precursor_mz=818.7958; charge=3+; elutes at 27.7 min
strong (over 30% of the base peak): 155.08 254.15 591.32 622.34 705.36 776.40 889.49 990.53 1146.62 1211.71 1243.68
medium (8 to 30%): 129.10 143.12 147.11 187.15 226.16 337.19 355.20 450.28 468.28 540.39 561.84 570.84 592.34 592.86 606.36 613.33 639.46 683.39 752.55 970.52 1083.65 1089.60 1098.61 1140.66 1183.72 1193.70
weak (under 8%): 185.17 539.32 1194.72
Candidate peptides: {"KIKAVVIDDTGAPGVTIANPEAFK": "99%"}
Chemical formula: C111H184N28O34
Precursor mass error: +5.1 ppm
Intensity explained: 88%
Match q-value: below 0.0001
Precursor neutral mass: 2453.366 Da
Labelled peaks: y1-H2O (129.10), y1 (147.11), internal-PG (155.08), internal-PGV (254.15), internal-PGVT (355.20), internal-PGVTI (468.28), internal-PGVTIA (539.32), b5 (540.39), b11-H2O^2 (561.84), b11^2 (570.84), y5 (591.32), b12^2 (606.36), y12-H2O^2 (613.33), y12^2 (622.34), b6 (639.46), b14^2 (683.39), y6 (705.36), b7 (752.55), y7 (776.40), y8 (889.49), y9 (990.53), b10 (1083.65), y10 (1089.60), b11 (1140.66), y11 (1146.62), a12 (1183.72), b12-H2O (1193.70), b12 (1211.71), y12 (1243.68)

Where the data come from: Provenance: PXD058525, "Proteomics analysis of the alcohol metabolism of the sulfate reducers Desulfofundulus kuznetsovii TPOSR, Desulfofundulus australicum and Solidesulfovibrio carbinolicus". The sample: material: cells; genotype: wild type; treatment: electron donor: methanol; dose: 20 mM; medium: sulfate basal medium with cobalt and vitamin B12; time: mid-exponential phase. Cleavage enzyme: trypsin. Fragment spectra were generated by HCD and measured on Orbitrap Exploris 480.